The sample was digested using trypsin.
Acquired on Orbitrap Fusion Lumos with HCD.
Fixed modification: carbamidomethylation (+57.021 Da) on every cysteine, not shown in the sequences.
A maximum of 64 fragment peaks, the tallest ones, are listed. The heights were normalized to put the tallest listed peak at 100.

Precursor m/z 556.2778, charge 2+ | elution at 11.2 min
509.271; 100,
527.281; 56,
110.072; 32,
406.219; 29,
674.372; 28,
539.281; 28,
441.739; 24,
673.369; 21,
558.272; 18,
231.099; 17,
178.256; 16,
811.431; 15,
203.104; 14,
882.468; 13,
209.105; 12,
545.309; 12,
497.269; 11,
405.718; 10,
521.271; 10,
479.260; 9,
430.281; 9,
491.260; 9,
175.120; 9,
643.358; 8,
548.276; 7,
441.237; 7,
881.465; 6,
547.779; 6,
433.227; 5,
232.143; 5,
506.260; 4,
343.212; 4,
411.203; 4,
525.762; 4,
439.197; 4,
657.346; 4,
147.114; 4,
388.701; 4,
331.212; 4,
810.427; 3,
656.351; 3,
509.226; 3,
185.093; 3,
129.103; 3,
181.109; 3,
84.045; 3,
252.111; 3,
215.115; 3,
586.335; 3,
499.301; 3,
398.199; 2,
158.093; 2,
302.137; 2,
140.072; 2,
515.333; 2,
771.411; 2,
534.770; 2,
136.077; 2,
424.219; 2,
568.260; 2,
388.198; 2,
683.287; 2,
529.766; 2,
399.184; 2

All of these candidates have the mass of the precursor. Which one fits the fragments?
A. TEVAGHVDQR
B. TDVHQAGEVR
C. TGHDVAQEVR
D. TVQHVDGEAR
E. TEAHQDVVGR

TEAHQDVVGR, option E.

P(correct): 99%
Assignments: imm E-H2O (84.045) | imm H (110.072) | y1-NH3 (158.093) | y1 (175.120) | a2 (203.104) | y2-NH3 (215.115) | b2 (231.099) | y2 (232.143) | b3 (302.137) | y3 (331.212) | y7++ (405.718) | a4 (411.203) | y4 (430.281) | b4 (439.197) | y8++ (441.237) | y5 (545.309) | y6 (673.369) | y7 (810.427) | y8 (881.465)